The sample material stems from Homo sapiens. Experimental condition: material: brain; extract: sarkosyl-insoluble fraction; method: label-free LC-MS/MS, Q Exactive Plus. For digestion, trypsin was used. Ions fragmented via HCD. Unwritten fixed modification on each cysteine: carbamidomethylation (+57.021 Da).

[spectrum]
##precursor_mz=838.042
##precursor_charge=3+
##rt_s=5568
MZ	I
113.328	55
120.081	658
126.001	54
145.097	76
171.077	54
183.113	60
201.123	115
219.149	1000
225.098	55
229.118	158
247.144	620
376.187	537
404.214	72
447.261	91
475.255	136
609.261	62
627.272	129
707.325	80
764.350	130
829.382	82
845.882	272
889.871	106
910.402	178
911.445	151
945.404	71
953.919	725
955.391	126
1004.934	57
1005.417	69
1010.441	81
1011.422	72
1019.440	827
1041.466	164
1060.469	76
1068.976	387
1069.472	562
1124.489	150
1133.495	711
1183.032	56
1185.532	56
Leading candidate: FVEVMSEYNATQSDYRERCK
Chance of being right: 0.99
PTMs: only the fixed ones; Elemental formula: C106H162N30O37S2; Share of listed intensity explained: 85%; Bond coverage: 10 of 19; Source protein: Syntaxin-1A (STX1A, Q16623)
Annotation:
- 120.081: imm(F)
- 201.123: internal-VE-CO
- 219.149: a2+
- 229.118: internal-VE
- 247.144: b2+
- 376.187: b3+
- 447.261: a4+
- 475.255: b4+
- 707.325: y11++
- 764.350: y12++
- 845.882: y13++
- 910.402: y14++
- 911.445: y6+
- 945.404: y15-NH3++
- 953.919: y15++
- 1010.441: y16-H2O++
- 1019.440: y16++
- 1060.469: y17-NH3++
- 1068.976: y17++
- 1069.472: y17++ isotope
- 1124.489: y18-H2O++
- 1133.495: y18++
- 1183.032: y19++